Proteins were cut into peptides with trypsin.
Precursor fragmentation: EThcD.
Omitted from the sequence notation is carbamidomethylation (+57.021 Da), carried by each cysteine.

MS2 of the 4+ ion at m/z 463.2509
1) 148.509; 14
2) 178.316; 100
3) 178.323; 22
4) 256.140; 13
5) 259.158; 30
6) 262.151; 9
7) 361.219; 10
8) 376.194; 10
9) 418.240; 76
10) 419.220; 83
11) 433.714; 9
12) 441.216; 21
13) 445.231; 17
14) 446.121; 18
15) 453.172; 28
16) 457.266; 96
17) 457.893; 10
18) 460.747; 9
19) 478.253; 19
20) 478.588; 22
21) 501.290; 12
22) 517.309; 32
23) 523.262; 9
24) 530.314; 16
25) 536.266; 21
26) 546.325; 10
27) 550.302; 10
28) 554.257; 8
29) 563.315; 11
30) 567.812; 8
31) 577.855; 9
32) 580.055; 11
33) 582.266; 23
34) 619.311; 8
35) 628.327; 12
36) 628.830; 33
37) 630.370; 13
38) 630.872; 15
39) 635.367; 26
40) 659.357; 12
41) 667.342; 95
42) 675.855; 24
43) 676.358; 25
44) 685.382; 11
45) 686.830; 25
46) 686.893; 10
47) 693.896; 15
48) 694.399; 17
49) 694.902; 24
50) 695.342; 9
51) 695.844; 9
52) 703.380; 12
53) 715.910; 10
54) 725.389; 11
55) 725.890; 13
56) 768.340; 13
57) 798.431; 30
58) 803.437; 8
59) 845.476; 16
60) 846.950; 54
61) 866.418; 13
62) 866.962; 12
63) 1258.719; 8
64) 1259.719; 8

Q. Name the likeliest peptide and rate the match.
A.
* THYYDKADLILVGVSR (secure)

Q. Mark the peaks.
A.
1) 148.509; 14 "n/a"
2) 178.316; 100 "n/a"
3) 178.323; 22 "n/a"
4) 256.140; 13 "c2"
5) 259.158; 30 "y5^2"
6) 262.151; 9 "y2"
7) 361.219; 10 "y3"
8) 376.194; 10 "n/a"
9) 418.240; 76 "y4"
10) 419.220; 83 "n/a"
11) 433.714; 9 "n/a"
12) 441.216; 21 "n/a"
13) 445.231; 17 "b11^3"
14) 446.121; 18 "n/a"
15) 453.172; 28 "n/a"
16) 457.266; 96 "n/a"
17) 457.893; 10 "n/a"
18) 460.747; 9 "n/a"
19) 478.253; 19 "b12^3"
20) 478.588; 22 "b12^3 13C"
21) 501.290; 12 "z5"
22) 517.309; 32 "y5"
23) 523.262; 9 "n/a"
24) 530.314; 16 "n/a"
25) 536.266; 21 "n/a"
26) 546.325; 10 "n/a"
27) 550.302; 10 "n/a"
28) 554.257; 8 "b9^2"
29) 563.315; 11 "n/a"
30) 567.812; 8 "n/a"
31) 577.855; 9 "z11^2"
32) 580.055; 11 "n/a"
33) 582.266; 23 "c4"
34) 619.311; 8 "c10^2"
35) 628.327; 12 "n/a"
36) 628.830; 33 "n/a"
37) 630.370; 13 "n/a"
38) 630.872; 15 "n/a"
39) 635.367; 26 "z12^2"
40) 659.357; 12 "n/a"
41) 667.342; 95 "b11^2"
42) 675.855; 24 "c11^2"
43) 676.358; 25 "c11^2 13C"
44) 685.382; 11 "n/a"
45) 686.830; 25 "n/a"
46) 686.893; 10 "n/a"
47) 693.896; 15 "n/a"
48) 694.399; 17 "n/a"
49) 694.902; 24 "n/a"
50) 695.342; 9 "n/a"
51) 695.844; 9 "n/a"
52) 703.380; 12 "n/a"
53) 715.910; 10 "y13-18^2"
54) 725.389; 11 "c12^2"
55) 725.890; 13 "c12^2 13C"
56) 768.340; 13 "n/a"
57) 798.431; 30 "z14^2"
58) 803.437; 8 "c14^2"
59) 845.476; 16 "n/a"
60) 846.950; 54 "c15^2"
61) 866.418; 13 "n/a"
62) 866.962; 12 "z15^2"
63) 1258.719; 8 "n/a"
64) 1259.719; 8 "n/a"

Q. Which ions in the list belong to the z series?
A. z5, z11, z12, z14 and z15.

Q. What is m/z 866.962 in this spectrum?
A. m/z 866.962 is identified as z15^2, representing the last 15 residues (HYYDKADLILVGVSR), charge 2+.